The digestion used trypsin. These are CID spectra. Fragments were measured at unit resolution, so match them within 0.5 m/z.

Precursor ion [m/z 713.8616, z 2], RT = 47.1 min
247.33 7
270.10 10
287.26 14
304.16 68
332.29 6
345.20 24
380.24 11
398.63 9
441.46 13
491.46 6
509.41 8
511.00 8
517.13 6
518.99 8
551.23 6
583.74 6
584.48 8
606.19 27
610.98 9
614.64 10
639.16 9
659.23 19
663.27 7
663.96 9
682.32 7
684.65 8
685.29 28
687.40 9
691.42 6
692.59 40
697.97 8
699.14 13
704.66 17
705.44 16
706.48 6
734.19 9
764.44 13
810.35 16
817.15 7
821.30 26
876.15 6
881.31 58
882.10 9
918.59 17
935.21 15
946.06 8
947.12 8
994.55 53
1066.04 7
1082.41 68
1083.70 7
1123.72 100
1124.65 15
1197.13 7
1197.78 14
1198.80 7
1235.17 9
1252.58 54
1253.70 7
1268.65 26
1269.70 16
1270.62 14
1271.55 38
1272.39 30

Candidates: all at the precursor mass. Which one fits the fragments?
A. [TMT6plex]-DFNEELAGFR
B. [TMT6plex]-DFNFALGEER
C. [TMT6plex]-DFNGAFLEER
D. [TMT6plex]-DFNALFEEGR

C - [TMT6plex]-DFNGAFLEER. A count of matched b and y ions gives 7 for A, 9 for B, 13 for C and 7 for D.

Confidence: 0.99
Interpreted peaks: 1123.72 b8; 1082.41 y9; 304.16 y2; 881.31 b6; 1252.58 b9; 994.55 b7; 606.19 b3; 821.30 y7; 345.20 b1; 704.66 parent-H2O++; 935.21 y8; 1124.65 b8 isotope; 764.44 y6; 734.19 b5; 663.27 b4; 1253.70 b9 isotope